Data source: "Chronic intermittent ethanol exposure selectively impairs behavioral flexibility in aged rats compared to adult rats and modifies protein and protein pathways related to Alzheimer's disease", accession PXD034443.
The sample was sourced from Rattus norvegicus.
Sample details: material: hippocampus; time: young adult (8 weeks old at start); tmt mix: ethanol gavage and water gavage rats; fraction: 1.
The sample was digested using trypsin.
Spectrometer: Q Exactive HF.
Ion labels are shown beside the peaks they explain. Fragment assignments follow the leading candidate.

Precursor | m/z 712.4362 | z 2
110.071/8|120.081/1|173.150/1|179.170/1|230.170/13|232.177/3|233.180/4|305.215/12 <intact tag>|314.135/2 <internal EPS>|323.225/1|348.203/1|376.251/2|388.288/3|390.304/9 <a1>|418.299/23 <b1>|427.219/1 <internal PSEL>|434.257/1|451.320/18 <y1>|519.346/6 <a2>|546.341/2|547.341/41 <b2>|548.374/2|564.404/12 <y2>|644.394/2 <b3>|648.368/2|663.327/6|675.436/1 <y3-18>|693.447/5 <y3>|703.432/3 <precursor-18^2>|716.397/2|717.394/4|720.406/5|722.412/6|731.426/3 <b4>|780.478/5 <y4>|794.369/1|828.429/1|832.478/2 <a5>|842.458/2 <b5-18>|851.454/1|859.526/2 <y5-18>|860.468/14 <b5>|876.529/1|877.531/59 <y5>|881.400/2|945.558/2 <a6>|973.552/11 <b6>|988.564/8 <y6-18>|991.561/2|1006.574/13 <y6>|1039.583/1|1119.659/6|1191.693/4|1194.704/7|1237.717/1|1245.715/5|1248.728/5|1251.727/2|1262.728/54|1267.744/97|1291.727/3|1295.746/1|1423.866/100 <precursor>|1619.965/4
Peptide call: (+304.21)-LEPSELK(+304.21) - 99%
Modifications: a TMTpro tag on the N-terminus and a TMTpro tag on K7
Formula: C52[13C]14H112N10[15N]4O19
Monoisotopic mass: 1422.8579 Da
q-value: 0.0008
Precursor neutral mass: 1422.858 Da